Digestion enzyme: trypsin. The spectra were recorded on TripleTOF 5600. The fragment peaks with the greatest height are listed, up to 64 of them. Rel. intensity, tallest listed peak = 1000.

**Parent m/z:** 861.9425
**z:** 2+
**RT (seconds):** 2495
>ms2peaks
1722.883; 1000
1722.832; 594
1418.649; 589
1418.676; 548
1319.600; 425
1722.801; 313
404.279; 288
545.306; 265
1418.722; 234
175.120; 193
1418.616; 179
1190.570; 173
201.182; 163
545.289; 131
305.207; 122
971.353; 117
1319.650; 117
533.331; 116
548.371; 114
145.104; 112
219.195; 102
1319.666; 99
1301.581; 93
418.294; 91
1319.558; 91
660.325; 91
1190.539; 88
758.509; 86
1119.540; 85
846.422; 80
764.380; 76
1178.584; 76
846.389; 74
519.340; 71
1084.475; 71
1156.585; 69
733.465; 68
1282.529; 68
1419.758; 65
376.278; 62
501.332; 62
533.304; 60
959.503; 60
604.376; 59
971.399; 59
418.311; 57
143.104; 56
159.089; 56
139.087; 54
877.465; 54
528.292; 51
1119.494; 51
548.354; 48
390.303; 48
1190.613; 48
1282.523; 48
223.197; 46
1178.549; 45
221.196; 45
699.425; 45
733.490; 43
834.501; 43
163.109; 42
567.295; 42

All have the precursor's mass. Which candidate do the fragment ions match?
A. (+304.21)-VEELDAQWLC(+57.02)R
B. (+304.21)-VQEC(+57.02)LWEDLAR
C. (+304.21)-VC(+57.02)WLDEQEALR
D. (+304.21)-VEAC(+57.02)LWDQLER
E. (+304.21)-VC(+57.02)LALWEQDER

D, (+304.21)-VEAC(+57.02)LWDQLER.

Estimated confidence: near certain
Explained peaks:
175.120: y1
545.306: y4
660.325: y5
846.422: y6
959.503: y7
1119.540: y8
1190.570: y9
1319.600: y10
404.279: b1
533.331: b2
764.380: b4
877.465: b5
1178.584: b7
1301.581: y10-H2O
1722.883: parent